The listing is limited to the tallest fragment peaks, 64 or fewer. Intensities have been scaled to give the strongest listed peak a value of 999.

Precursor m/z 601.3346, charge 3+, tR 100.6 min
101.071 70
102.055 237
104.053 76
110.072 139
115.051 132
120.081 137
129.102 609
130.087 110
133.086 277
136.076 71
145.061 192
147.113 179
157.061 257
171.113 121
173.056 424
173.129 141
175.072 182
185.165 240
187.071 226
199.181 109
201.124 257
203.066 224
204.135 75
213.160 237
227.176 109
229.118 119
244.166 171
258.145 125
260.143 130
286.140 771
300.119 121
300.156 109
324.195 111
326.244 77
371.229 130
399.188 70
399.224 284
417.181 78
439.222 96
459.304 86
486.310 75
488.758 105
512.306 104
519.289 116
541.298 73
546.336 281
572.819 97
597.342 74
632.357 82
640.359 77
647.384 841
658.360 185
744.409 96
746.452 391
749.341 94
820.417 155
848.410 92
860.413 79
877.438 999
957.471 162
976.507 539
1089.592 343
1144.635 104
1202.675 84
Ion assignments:
y1 147.113
y2 204.135
y4 459.304
y5 546.336
y6 647.384
y6 2+ 324.195
y7 746.452
y11 1144.635
y11 2+ 572.819
b1 173.056
b2 286.140
b3 417.181
b5 658.360
b8 957.471
y1-H2O 129.102
y1-NH3 130.087
a1 145.061
a2 258.145
internal PSD 300.119
internal PSDV 399.188
internal LMKL 486.310
immonium E 102.055
immonium M 104.053
Match: [+43.0058]-ELMKLPSDVVTSVRGK
Match confidence: high, 90%
Bonds covered: 11 of 15
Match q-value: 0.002
Measured neutral mass: 1800.982 Da

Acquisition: Sample source (organism): Mus musculus. Sample details: fraction: SAX fraction pH 11. Digestion protease: trypsin. Fragmentation | HCD.